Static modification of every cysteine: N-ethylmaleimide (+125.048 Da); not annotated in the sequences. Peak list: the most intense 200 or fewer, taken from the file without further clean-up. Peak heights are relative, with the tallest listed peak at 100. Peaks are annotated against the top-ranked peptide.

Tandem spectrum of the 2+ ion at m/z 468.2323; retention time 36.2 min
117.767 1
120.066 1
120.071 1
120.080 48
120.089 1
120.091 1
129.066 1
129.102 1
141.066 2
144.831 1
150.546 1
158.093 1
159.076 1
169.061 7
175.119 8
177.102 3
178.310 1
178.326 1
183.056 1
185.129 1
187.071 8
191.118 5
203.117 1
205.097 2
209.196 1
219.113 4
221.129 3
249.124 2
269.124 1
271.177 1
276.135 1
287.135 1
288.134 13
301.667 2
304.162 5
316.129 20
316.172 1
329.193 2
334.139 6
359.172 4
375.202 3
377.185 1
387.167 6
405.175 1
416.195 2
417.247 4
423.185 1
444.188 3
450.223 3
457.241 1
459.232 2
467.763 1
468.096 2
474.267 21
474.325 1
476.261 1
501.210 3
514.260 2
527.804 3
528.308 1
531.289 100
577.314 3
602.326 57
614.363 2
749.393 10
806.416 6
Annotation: 175.119 is y1 +R; 304.162 is y2 +E; 417.247 is y3 +L; 474.267 is y4 +G; 531.289 is y5 +G; 602.326 is y6 +A; 301.667 is y6++; 749.393 is y7 +F; 375.202 is y7++; 806.416 is y8 +G; 187.071 is b2 +EG; 334.139 is b3 +F; 405.175 is b4 +A; 158.093 is y1-NH3; 287.135 is y2-NH3; 457.241 is y4-NH3; 514.260 is y5-NH3; 169.061 is b2-H2O; 316.129 is b3-H2O; 387.167 is b4-H2O; 444.188 is b5-H2O; 501.210 is b6-H2O; 159.076 is a2; 377.185 is a4; 459.232 is precursor-H2O++; 129.066 is int(AG); 177.102 is int(GF-CO); 191.118 is int(FA-CO); 205.097 is int(GF); 219.113 is int(FA); 276.135 is int(GFA); 120.080 is immonium F
Peptide: EGFAGGLER (99%)
Molecular formula: C40H62N12O14
Calculated monoisotopic mass: 934.4508 Da
Precursor mass error: -0.9 ppm
Bond coverage: 8 of 8

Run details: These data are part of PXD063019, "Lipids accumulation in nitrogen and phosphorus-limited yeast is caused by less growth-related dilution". The study covers Yarrowia lipolytica and Rhodotorula toruloides. Sample details: strain: IFO0880; material: cells; method: label-free data-dependent acquisition, Orbitrap Fusion Lumos. Protein digestion was performed with trypsin. Dissociation method: HCD.